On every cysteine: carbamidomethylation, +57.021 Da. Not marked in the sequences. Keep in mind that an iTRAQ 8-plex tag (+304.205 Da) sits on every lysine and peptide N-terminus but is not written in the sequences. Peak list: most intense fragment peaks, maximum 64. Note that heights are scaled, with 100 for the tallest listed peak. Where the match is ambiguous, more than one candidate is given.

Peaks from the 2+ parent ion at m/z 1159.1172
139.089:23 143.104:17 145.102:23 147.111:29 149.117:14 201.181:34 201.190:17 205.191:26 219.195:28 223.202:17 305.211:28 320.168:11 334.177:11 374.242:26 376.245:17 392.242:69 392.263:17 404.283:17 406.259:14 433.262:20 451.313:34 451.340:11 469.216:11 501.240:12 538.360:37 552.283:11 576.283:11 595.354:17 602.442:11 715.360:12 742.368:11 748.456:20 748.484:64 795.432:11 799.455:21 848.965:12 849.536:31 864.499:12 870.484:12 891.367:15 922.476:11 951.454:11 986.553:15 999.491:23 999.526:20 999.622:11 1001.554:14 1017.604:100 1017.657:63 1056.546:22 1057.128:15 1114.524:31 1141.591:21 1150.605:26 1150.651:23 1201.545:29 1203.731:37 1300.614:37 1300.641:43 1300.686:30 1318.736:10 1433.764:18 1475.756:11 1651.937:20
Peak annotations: y1 +K = 451.313, y2 +S = 538.360, y4 +PL = 748.484, y5 +T = 849.536, y7 +PA = 1017.604, y9 +SV = 1203.731, y10 +D = 1318.736, y11 +D = 1433.764, b1 +S = 392.242, b6 = 999.526, b7 +D = 1114.524, b8 +S = 1201.545, b9 +V = 1300.641, y7-H2O = 999.622, p-NH3^2 = 1150.605, cleaved tag = 305.211
Proposed peptides:
  SPFTFDDSVPATPLSK | high
PTMs: only the fixed ones
Bond coverage: 10 of 15
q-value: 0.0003
Precursor neutral mass: 2316.220 Da
Order taken from the database: P2-F5, P10-A11, P13-L14

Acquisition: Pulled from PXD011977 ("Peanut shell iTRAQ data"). Sampled organism(s): Arachis hypogaea. Conditions of this sample: run type: fraction series; material: shell; extract: high-pH reversed-phase peptide fraction; itraq channels: mixed treatment conditions. Digested with trypsin. Spectra were acquired on TripleTOF 5600.